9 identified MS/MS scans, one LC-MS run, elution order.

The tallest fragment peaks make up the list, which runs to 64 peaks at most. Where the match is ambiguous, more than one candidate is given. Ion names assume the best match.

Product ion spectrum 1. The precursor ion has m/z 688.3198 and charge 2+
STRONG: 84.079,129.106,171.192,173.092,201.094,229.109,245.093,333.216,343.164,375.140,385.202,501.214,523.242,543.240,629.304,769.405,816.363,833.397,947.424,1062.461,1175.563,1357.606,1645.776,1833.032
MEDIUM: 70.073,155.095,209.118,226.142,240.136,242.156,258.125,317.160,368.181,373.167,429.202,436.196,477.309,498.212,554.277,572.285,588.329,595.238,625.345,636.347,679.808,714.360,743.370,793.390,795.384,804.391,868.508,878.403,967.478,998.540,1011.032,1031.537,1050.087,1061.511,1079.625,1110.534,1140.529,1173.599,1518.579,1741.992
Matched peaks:
y6: 833.397
y7: 947.424
y8: 1062.461
y9: 1175.563
b4: 429.202
b5: 543.240
y4-NH3: 572.285
y6-NH3: 816.363
a2: 173.092
prec-NH3^2+: 679.808
int PM[+15.9949]QQ: 501.214
int PM[+15.9949]QQK: 629.304
Top candidate: AELDNPM[+15.9949]QQKW 0.90

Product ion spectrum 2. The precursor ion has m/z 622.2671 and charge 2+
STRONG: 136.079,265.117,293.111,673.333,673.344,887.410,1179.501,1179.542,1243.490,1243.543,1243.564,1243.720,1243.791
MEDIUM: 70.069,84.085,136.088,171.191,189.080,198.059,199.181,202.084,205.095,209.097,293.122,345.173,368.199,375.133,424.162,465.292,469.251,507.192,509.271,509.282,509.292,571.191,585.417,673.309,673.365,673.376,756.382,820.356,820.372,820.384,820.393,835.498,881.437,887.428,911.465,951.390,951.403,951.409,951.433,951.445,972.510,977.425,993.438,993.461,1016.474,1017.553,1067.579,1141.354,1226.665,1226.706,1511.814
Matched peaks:
y1: 205.095
y5: 673.344
y6: 820.372
y7: 951.409
b2: 293.111
b3: 424.162
b4: 571.191
y7-CH4SO: 887.410
a2: 265.117
int PNR: 368.199
int PNRT: 469.251
Top candidate: YEMM[+15.9949]PNRTW 0.98

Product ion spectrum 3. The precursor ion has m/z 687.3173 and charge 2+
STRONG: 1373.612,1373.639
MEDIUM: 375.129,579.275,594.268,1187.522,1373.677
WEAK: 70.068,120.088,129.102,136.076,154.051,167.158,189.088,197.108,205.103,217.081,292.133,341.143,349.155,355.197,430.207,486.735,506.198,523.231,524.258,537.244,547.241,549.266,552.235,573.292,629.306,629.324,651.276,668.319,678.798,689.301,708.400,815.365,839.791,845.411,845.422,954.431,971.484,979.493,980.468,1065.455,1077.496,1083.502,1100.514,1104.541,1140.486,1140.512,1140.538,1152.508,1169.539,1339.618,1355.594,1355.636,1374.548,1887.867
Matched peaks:
y2: 292.133
y3: 349.155
y5: 668.319
y8: 1100.514
y9^2+: 579.275
b2: 217.081
b4: 430.207
b10: 1169.539
y5-NH3: 651.276
y8-NH3: 1083.502
y9-NH3: 1140.512
b6-NH3: 689.301
b7-NH3: 845.411
b9-NH3: 1065.455
b10-NH3: 1152.508
a2: 189.088
prec-NH3^2+: 678.798
prec: 1373.639
Imm-Y: 136.076
Top candidate: SEGREFRYGSW 0.90

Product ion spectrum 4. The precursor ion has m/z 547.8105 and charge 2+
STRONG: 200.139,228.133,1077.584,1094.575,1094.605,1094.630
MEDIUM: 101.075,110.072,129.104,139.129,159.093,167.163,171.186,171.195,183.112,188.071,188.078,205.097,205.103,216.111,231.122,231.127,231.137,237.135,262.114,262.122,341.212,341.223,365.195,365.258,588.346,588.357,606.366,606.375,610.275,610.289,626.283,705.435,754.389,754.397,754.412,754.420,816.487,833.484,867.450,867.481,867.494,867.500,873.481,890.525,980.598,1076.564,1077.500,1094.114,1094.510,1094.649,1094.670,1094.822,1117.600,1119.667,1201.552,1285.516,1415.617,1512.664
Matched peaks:
y1: 205.097
y2: 262.122
y6: 754.397
y7: 867.481
b2: 228.133
b3: 341.223
b5: 606.375
b6: 705.435
b7: 833.484
b8: 890.525
b5-H2O: 588.357
b7-NH3: 816.487
b8-NH3: 873.481
a2: 200.139
prec: 1094.605
int HVQ: 365.195
Imm-H: 110.072
Imm-W: 159.093
Top candidate: NLIKHVQGW 0.99

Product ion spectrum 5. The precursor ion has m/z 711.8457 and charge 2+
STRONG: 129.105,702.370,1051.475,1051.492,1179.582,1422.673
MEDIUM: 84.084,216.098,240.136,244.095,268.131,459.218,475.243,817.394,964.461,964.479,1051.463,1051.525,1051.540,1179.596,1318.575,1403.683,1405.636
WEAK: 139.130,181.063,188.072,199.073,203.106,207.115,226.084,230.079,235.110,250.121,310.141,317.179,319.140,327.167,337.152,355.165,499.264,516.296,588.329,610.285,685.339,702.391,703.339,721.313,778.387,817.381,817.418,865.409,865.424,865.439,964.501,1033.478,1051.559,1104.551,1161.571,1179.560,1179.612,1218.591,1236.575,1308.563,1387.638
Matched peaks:
y2: 319.140
y3: 475.243
y4: 588.329
y5: 702.370
y6: 817.394
y7: 964.461
y8: 1051.492
y9: 1179.596
b2: 244.095
b4: 459.218
b6: 721.313
b9: 1104.551
b10: 1218.591
y5-NH3: 685.339
y8-H2O: 1033.478
y9-H2O: 1161.571
b2-H2O: 226.084
b3-NH3: 355.165
a2: 216.098
prec-NH3^2+: 703.339
prec: 1422.673
int DNIR: 499.264
Top candidate: NEKSFDNIRNW 0.99

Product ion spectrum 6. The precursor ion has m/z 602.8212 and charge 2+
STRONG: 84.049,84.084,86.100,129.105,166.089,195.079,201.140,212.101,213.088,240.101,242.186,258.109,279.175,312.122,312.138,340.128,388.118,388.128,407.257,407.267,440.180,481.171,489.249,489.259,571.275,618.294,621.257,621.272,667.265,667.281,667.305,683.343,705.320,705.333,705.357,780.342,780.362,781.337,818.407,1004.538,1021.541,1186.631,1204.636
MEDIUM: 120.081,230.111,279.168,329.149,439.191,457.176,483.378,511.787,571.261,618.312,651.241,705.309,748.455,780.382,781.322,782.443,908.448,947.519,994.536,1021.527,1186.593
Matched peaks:
y1: 166.089
y2: 279.168
y3: 407.267
y8: 947.519
b2: 258.109
b3: 329.149
b2-H2O: 240.101
b3-NH3: 312.122
b4-H2O: 439.191
b4-NH3: 440.180
b6-H2O: 667.281
b7-H2O: 780.362
b7-NH3: 781.337
b8-H2O: 908.448
b9-H2O: 1021.541
a2: 230.111
prec: 1204.636
Imm-F: 120.081
Top candidate: QEAQNNLKIF 0.99

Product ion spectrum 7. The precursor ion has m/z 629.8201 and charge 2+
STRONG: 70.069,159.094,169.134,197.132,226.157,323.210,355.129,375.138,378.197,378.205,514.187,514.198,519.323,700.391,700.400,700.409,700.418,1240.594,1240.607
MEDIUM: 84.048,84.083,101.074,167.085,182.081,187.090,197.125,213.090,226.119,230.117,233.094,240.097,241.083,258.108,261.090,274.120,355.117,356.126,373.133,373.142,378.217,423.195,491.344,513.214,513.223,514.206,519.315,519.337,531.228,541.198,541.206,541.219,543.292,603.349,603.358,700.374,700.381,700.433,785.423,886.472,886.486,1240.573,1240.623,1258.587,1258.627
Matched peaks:
y4: 543.292
y6: 785.423
b2: 261.090
b3: 375.138
a2: 233.094
prec: 1258.627
Imm-W: 159.094
Top candidate: MENVNKPQLW 0.90

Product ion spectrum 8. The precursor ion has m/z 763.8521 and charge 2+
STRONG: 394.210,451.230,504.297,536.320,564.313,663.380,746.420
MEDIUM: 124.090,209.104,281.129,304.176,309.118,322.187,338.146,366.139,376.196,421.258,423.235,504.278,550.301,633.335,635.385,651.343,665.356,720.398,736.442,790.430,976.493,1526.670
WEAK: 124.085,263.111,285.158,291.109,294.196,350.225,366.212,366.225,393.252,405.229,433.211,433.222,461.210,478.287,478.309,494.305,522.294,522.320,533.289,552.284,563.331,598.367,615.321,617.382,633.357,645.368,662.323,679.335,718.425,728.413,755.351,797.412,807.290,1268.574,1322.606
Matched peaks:
y4: 533.289
y5: 662.323
y6: 790.430
y7: 976.493
b10: 1322.606
Top candidate: EEYEWKETARW 0.85

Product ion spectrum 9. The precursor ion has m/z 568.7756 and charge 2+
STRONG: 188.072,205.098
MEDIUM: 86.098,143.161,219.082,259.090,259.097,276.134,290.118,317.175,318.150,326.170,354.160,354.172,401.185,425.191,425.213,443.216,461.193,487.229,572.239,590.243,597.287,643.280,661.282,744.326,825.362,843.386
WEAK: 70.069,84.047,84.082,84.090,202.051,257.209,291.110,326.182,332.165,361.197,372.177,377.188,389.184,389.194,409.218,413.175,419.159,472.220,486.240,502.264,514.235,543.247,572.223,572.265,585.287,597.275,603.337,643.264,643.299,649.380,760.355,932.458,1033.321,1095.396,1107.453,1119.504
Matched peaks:
y1: 205.098
y2: 276.134
y3: 377.188
b2: 259.090
b3: 372.177
b4: 443.216
b5: 590.243
b6: 661.282
b7: 760.355
b9: 932.458
b3-H2O: 354.160
b5-H2O: 572.239
b6-CH4SO: 597.287
b6-H2O: 643.280
b8-H2O: 843.386
int AM[+15.9949]A: 290.118
int M[+15.9949]AV: 318.150
int IAM[+15.9949]: 332.165
int AM[+15.9949]AV: 389.184
Imm-L/I: 86.098
Top candidate: EEIAM[+15.9949]AVTAW 0.90

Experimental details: Organism: Homo sapiens. Measurement was carried out with no protease digestion. Recorded on TripleTOF 5600.